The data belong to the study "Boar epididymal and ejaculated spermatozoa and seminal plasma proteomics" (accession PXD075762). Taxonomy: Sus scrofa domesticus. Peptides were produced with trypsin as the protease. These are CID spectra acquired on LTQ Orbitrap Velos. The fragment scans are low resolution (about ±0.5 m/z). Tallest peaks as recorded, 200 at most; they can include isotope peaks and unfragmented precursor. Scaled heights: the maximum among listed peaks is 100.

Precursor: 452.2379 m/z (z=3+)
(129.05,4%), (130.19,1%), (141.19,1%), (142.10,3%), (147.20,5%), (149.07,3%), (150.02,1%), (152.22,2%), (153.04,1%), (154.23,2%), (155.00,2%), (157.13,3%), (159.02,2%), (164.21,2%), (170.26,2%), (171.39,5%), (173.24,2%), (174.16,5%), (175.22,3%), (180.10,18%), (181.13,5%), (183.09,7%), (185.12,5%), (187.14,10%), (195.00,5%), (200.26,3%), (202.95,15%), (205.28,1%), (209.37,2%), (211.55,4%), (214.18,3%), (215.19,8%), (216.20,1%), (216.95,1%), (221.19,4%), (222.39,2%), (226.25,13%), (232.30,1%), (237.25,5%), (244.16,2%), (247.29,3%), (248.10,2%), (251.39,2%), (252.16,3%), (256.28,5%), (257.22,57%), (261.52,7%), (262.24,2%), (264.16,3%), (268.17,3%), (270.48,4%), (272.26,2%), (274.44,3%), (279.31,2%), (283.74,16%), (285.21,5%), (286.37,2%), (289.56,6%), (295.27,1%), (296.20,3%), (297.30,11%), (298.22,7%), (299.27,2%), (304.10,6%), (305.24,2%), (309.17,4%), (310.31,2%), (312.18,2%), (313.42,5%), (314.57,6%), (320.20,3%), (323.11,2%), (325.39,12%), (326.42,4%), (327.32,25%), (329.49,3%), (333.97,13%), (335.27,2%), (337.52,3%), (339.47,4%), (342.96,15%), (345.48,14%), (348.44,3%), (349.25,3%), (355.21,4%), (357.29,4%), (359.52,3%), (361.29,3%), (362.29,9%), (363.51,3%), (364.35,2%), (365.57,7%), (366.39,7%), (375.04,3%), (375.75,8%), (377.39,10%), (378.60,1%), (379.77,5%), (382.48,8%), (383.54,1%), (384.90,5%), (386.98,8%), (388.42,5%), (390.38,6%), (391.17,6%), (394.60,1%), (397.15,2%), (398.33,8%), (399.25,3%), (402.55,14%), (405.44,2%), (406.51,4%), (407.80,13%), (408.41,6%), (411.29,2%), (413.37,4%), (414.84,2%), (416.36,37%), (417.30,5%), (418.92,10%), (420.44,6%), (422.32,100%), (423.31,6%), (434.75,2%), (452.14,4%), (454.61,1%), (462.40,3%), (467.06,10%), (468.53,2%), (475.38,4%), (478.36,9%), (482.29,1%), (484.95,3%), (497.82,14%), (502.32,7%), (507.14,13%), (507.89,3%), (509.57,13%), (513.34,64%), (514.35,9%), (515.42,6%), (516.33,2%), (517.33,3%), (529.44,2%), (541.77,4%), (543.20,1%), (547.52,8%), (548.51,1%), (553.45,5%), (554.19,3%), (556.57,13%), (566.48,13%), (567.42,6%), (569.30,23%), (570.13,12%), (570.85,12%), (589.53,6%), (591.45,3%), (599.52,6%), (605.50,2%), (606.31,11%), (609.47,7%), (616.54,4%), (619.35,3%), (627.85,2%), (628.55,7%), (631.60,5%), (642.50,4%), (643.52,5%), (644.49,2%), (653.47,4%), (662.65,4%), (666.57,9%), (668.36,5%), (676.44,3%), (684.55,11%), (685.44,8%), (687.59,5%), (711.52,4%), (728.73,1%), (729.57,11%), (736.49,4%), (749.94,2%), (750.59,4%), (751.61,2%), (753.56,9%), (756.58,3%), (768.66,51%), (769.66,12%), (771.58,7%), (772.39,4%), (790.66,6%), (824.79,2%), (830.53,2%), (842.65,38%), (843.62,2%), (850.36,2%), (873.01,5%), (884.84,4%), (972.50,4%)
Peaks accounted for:
147.20 y1
422.32 y4
507.14 y9^2
556.57 y10^2
244.16 b2
327.32 b6-H2O^2
342.96 y6^2 or b3
569.30 y5 or b10^2
423.31 y4+i
Peptide candidates:
#1 ENVKISDFGFAK [99%]
Modified residues: none
Precursor error: -0.7 ppm
Explained intensity: 15%
Bonds covered: 4 of 11
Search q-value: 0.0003
Neutral mass: 1353.692 Da
Order taken from the database: E1-N2, K4-F8, G9-A11